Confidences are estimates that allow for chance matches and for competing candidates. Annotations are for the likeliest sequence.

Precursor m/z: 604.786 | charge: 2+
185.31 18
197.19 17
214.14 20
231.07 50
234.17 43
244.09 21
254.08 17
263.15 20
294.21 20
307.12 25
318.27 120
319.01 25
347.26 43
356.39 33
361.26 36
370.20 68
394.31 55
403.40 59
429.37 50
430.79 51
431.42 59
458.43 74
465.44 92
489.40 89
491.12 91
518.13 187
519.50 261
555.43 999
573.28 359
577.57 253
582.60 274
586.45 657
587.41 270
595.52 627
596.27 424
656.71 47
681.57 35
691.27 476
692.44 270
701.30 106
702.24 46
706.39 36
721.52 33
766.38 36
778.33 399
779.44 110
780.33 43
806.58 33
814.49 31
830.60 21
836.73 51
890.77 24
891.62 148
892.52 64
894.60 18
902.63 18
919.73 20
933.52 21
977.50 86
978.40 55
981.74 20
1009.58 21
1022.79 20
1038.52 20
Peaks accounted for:
y5+ 691.27
y6+ +S 778.33
y7+ +L 891.62
b3+ +EGM 318.27
b5+ +LS 518.13
parent-H2O++ 595.52
y5+ iso1 692.44
y6+ iso1 779.44
y7+ iso1 892.52
Proposed sequence: EGMLSIM[Oxidation]SYR[Label:13C(6)]
Confidence: 70%
Lower-ranked matches: another sequence or form - 30%
Precursor neutral mass: 1207.557 Da

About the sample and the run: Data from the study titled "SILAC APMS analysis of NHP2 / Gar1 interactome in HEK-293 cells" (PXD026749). In terms of species, the sample is from Homo sapiens. Sample details: strain: HEK293 Flp-In T-REx; material: GFP-Trap immunoprecipitate from whole-cell extract; treatment: doxycycline induction of GFP-tagged bait; time: 3 h induction; extract: SDS-PAGE gel slices, in-gel trypsin digest; mixed silac conditions: parental control cells (light), GFP-NHP2 (medium), GFP-GAR1 (heavy). Digested with trypsin. Acquisition instrument: LTQ Orbitrap Elite. Fragments were measured at unit resolution, so match them within 0.5 m/z.